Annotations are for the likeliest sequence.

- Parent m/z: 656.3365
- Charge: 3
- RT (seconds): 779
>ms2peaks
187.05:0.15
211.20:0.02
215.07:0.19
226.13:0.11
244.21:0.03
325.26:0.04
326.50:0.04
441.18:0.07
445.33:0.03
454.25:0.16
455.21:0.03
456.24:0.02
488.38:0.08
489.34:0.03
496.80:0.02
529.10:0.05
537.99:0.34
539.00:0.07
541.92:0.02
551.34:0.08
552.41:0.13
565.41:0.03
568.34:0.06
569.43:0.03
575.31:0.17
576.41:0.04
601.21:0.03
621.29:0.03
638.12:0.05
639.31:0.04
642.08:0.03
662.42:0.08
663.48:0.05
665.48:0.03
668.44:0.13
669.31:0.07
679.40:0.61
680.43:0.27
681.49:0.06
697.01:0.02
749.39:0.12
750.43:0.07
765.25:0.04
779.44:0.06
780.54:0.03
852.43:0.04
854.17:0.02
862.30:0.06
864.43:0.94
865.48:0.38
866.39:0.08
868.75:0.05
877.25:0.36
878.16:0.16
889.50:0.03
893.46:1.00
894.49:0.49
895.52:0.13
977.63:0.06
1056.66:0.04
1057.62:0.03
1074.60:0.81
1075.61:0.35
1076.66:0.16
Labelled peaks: 244.21 is y2 | 488.38 is y4 | 575.31 is y5 | 662.42 is y6 | 749.39 is y7 | 864.43 is y8 | 977.63 is y9 | 1074.60 is y10 | 537.99 is y10(2+) | 877.25 is y16(2+) | 215.07 is b2 | 668.44 is b6 | 893.46 is b8 | 552.41 is b10(2+) | 697.01 is b13(2+) | 226.13 is y2-H2O | 187.05 is a2 | 576.41 is y5+i | 669.31 is b6+i | 750.43 is y7+i | 865.48 is y8+i | 894.49 is b8+i | 1075.61 is y10+i
Candidates, best first:
- DVPKPMPQPIDSSSPFPK | very high
PTMs: none; Share of listed intensity explained: 68%; Protein: Caprin family member 2 (Caprin2, A0ABK0M449); Organism: Rattus norvegicus; Measured neutral mass: 1965.988 Da

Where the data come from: Sample: Rattus norvegicus. Anti-GFP agarose immunoprecipitation from cell lysates, PBS washes, SDS-PAGE with Coomassie staining, excision of gel slices, in-gel trypsin digestion, LC-MS/MS on an LTQ Orbitrap Elite. Digest: trypsin. The mass spectrometer was LTQ Orbitrap Elite. Expect fragment mass errors of up to 0.5 m/z.